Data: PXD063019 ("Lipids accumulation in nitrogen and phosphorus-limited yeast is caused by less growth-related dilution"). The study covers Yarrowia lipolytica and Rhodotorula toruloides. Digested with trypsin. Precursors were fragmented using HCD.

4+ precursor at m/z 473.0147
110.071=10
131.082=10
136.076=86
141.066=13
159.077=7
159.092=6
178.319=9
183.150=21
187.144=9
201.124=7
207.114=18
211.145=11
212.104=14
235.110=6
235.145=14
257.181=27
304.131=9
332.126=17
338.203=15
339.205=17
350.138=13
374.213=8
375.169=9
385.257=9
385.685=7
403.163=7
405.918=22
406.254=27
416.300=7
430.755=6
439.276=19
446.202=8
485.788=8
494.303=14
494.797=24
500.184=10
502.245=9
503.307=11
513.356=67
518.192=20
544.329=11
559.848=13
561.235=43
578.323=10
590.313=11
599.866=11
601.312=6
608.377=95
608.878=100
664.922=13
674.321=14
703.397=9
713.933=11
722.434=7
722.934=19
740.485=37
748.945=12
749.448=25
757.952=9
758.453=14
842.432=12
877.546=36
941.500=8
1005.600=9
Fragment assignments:
416.300 → y3
513.356 → y4
257.181 → y4^2
740.485 → y7
877.546 → y8
439.276 → y8^2
1005.600 → y9
503.307 → y9^2
559.848 → y10^2
608.377 → y11^2
405.918 → y11^3
664.922 → y12^2
722.434 → y13^2
757.952 → y14^2
141.066 → b2
212.104 → b3
375.169 → b4
446.202 → b5
561.235 → b6
674.321 → b7
494.797 → y9-NH3^2
599.866 → y11-NH3^2
748.945 → y14-H2O^2
749.448 → y14-NH3^2
183.150 → LP-CO internal
207.114 → AY-CO internal
211.145 → LP internal
235.110 → AY internal
304.131 → S(-18.01)AY internal
339.205 → PIQ internal
350.138 → YAD internal
590.313 → PIQHGG internal
110.071 → immonium H
136.076 → immonium Y
406.254 → y11^3 M+1
608.878 → y11^2 M+1
758.453 → y14^2 M+1
Match: AS(-18.01)AYADLPIQHGGIPLRK
Confidence: 0.60
Close rivals: ASAYAD(-18.01)LPIQHGGIPLRK, probability 0.15
Positional isomers that this scan does not fully resolve.
Observed mass: 1888.030 Da